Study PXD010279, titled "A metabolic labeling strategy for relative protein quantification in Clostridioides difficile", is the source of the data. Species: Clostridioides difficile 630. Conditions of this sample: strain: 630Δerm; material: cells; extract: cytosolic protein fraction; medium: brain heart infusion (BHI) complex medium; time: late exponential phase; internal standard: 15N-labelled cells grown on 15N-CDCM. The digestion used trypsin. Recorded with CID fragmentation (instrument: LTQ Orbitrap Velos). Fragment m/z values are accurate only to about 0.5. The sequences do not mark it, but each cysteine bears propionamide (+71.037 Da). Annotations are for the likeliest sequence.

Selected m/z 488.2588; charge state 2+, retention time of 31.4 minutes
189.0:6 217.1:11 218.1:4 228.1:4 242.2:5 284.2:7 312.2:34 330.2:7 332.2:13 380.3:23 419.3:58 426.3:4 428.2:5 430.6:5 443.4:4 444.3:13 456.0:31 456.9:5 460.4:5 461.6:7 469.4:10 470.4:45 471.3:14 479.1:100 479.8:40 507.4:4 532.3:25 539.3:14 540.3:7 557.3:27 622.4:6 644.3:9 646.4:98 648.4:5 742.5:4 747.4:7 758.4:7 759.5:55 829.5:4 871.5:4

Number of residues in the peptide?
Length: 9 residues.

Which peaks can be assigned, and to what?
218.1 [y2+ +AK] | 332.2 [y3+ +N] | 419.3 [y4+ +S] | 532.3 [y5+ +L] | 646.4 [y6+ +N] | 759.5 [y7+ +I] | 380.3 [y7++] | 217.1 [b2+ +DT] | 330.2 [b3+ +I] | 444.3 [b4+ +N] | 557.3 [b5+ +L] | 644.3 [b6+ +S] | 758.4 [b7+ +N] | 829.5 [b8+ +A] | 742.5 [y7-NH3+] | 312.2 [b3-H2O+] | 426.3 [b4-H2O+] | 539.3 [b5-H2O+] | 189.0 [a2+] | 479.1 [parent-H2O++]

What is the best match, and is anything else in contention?
DTINLSNAK
Confidence: 0.99
Alternative assignments: none close

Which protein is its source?
DNA mismatch repair protein MutS (mutS, Q187T6), residues 382 to 390.

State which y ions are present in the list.
y2, y3, y4, y5, y6 and y7.

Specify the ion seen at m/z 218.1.
Peak at m/z 218.1, assigned y2+: the last 2 residues (AK), charge 1+.